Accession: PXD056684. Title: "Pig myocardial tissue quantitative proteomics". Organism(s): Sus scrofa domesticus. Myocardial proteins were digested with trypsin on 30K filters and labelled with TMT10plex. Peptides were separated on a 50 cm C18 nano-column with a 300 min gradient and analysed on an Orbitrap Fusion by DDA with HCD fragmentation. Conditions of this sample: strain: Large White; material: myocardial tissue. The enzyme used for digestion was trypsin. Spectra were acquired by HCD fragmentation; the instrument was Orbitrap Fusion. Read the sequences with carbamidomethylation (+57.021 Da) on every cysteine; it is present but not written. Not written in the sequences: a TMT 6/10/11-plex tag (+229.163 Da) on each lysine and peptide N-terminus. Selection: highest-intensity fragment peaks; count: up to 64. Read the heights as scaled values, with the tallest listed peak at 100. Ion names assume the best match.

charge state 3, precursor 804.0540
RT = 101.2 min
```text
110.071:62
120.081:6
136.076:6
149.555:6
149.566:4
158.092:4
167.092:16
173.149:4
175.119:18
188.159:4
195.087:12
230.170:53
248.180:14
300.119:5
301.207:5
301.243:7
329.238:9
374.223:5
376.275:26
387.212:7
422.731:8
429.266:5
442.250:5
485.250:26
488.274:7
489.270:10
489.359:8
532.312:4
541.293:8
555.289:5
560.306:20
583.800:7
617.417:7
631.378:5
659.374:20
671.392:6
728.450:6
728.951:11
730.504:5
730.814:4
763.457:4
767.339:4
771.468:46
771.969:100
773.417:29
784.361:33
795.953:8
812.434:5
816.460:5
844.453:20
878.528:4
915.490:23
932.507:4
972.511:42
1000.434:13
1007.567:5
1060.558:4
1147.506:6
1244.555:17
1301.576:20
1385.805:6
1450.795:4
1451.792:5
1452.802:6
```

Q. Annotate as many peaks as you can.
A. 175.119 = y1, 485.250 = y3, 784.361 = y6, 1000.434 = y8, 1147.506 = y9, 1244.555 = y10, 1301.576 = y11, 329.238 = b1, 489.270 = b2, 560.306 = b3, 659.374 = b4, 773.417 = b5, 844.453 = b6, 915.490 = b7, 972.511 = b8, 555.289 = b9²⁺, 583.800 = b10²⁺, 158.092 = y1-NH3, 767.339 = y6-NH3, 301.243 = a1, 532.312 = a3, 631.378 = a4, 816.460 = a6, 167.092 = int GH-CO, 195.087 = int GH, 300.119 = int PSD, 110.071 = imm H, 120.081 = imm F, 136.076 = imm Y, 230.170 = cleaved tag

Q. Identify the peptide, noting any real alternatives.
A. VCAVNAAGHGPFSEPSDFYR, very strong

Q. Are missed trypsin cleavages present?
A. No, none.

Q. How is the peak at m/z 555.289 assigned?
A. The ion b9²⁺ accounts for m/z 555.289: the first 9 residues (VCAVNAAGH), charge 2+.

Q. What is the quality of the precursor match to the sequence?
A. By calculation the m/z is 804.0531, which means an error of +1.1 ppm.